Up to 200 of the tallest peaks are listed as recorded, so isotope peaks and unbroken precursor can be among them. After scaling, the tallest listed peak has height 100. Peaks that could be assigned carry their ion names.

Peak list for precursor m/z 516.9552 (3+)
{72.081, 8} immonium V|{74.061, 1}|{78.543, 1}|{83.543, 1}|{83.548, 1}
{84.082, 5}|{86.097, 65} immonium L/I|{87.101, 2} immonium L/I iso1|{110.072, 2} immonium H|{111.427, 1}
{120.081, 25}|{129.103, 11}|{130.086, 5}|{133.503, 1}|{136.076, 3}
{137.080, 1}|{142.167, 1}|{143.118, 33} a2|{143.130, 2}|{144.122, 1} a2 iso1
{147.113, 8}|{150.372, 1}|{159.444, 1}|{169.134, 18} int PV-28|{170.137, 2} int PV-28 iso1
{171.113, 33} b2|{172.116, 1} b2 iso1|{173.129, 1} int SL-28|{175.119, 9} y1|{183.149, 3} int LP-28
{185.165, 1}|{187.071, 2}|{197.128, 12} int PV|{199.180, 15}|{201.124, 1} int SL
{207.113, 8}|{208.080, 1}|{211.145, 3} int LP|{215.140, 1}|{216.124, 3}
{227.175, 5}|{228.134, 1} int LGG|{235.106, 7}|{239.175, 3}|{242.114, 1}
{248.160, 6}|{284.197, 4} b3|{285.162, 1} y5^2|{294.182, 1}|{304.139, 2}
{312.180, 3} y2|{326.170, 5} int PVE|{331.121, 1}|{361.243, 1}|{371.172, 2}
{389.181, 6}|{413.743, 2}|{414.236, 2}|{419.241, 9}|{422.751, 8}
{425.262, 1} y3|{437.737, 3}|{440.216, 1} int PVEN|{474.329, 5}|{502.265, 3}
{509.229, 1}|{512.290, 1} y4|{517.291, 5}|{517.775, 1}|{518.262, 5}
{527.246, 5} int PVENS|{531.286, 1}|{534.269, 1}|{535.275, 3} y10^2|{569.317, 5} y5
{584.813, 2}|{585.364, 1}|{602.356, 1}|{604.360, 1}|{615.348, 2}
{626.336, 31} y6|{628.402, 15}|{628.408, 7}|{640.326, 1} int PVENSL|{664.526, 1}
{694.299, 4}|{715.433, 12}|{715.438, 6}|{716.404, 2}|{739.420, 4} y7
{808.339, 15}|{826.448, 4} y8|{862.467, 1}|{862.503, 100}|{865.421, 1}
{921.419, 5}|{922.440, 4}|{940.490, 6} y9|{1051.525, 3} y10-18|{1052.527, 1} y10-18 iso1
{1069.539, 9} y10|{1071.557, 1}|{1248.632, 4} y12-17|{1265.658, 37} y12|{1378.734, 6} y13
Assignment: AVLPVENSLGGSIHR
How sure: high
Calculated monoisotopic mass: 1547.8420 Da | Mass error: +1.1 ppm | Cleavages seen: 12 of 14 | Precursor neutral mass: 1547.844 Da | Order not fixed by the main ion series: A1-V2, P4-V5

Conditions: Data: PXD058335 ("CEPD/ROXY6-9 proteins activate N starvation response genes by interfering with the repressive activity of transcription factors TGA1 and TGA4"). Species of origin: Arabidopsis thaliana. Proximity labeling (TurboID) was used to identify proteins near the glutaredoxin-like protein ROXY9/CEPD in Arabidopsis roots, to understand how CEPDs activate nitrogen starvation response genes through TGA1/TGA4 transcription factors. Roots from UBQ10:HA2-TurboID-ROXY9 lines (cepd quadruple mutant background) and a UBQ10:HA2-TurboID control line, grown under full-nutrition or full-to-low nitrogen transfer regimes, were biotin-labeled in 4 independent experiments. Experimental condition: strain: Col-0; material: root; treatment: biotin 150 µM, 1 h; extract: streptavidin pull-down of biotinylated proteins. The sample was digested using trypsin. Spectra were acquired on Q Exactive HF. These are deconvoluted peaks, so an ion of higher charge, the precursor included, can appear at its 1+ m/z.